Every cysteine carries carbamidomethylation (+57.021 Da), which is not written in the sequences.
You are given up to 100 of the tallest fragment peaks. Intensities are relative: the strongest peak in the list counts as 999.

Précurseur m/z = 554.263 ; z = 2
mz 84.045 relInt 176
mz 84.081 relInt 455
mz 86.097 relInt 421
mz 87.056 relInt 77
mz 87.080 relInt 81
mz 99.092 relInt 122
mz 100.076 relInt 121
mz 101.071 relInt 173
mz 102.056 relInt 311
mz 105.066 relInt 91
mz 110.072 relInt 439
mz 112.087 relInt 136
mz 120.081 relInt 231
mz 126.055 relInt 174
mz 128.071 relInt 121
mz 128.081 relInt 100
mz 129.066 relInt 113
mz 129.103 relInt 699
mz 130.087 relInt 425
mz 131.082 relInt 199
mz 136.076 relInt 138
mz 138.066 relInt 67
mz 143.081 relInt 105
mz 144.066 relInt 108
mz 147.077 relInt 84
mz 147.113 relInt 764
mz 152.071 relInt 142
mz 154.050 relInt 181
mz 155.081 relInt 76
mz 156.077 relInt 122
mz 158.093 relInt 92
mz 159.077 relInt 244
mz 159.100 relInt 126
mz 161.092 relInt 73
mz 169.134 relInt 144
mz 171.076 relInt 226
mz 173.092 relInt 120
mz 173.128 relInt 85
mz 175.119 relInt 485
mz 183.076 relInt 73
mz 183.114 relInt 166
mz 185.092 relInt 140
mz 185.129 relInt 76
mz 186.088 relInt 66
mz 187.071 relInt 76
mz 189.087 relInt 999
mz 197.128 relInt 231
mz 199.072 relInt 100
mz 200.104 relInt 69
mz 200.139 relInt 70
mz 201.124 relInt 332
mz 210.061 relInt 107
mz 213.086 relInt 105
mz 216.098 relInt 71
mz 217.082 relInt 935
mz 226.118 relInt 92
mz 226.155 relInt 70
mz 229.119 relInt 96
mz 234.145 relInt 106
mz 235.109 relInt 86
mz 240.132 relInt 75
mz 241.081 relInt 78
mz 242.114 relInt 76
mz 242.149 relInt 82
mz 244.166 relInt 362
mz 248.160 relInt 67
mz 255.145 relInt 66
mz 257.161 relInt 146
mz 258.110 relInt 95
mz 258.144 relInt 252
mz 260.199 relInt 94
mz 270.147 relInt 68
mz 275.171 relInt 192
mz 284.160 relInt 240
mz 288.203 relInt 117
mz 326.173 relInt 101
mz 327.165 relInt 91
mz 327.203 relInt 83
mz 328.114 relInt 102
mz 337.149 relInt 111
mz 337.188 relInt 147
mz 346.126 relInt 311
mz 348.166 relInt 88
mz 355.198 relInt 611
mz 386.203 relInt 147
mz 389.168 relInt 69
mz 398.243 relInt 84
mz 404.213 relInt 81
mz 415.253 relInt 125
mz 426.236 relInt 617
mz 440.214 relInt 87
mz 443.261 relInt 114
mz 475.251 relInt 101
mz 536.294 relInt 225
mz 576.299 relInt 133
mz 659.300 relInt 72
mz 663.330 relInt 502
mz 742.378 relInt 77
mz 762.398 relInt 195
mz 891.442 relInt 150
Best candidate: SEEVSTAEQK [very high]
Chemical formula: C44H74N12O21; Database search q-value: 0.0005; Source protein: Protein timeless homolog (tim-1, G5EDN3); Location: 235-244; Taxon: Caenorhabditis elegans; Order not shown by the fragments: S1-E2
Peak identities: [(189.087, "a2"), (217.082, "b2"), (147.113, "y1"), (129.103, "y1-H2O"), (663.330, "y6"), (84.081, "Imm-K-NH3"), (130.087, "y1-NH3"), (102.056, "Imm-E"), (346.126, "b3"), (258.144, "y2-NH3"), (762.398, "y7"), (275.171, "y2"), (84.045, "Imm-E-H2O"), (101.071, "Imm-Q"), (891.442, "y8"), (386.203, "y3-H2O"), (257.161, "y2-H2O"), (576.299, "y5"), (328.114, "b3-H2O"), (475.251, "y4"), (199.072, "b2-H2O"), (404.213, "y3"), (389.168, "int(STAE)")]

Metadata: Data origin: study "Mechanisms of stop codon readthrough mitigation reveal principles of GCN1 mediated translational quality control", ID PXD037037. The study covers Caenorhabditis elegans and Homo sapiens. The proteins were cleaved with trypsin. Mass spectrometer Q Exactive HF, fragmentation HCD.